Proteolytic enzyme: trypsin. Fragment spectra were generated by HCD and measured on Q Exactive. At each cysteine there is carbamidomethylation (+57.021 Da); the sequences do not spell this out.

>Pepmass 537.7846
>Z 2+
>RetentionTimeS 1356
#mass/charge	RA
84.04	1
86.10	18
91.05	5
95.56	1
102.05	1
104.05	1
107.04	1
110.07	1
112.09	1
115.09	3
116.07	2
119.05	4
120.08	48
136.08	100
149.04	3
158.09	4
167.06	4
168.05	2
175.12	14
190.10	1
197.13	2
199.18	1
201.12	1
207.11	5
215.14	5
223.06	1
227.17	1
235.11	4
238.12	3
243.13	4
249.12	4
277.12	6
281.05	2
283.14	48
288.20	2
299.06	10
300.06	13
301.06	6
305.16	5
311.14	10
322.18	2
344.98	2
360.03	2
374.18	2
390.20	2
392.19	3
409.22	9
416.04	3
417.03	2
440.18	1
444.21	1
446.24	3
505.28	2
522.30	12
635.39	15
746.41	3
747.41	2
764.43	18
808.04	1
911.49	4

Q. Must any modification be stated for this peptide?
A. No, none to report.

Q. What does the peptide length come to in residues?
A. Residue count: 8.

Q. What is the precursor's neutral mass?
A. 1073.555 Da. Working: subtract the proton mass 1.00728 from the m/z, then multiply by 2.

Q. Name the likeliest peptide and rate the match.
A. YFELLSFR 0.99

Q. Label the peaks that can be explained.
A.
84.04: E-H2O immonium
86.10: L/I immonium
102.05: E immonium
112.09: R-NH3 immonium
120.08: F immonium
136.08: Y immonium
158.09: y1-NH3
175.12: y1
199.18: int LL-CO
201.12: int LS
207.11: int SF-CO
215.14: int EL-CO
227.17: int LL
235.11: int SF
243.13: int EL
249.12: int FE-CO
277.12: int FE
283.14: a2
305.16: y2-NH3
311.14: b2
322.18: y2
392.19: y3-NH3
409.22: y3
440.18: b3
505.28: y4-NH3
522.30: y4
635.39: y5
746.41: y6-H2O
747.41: y6-NH3
764.43: y6
911.49: y7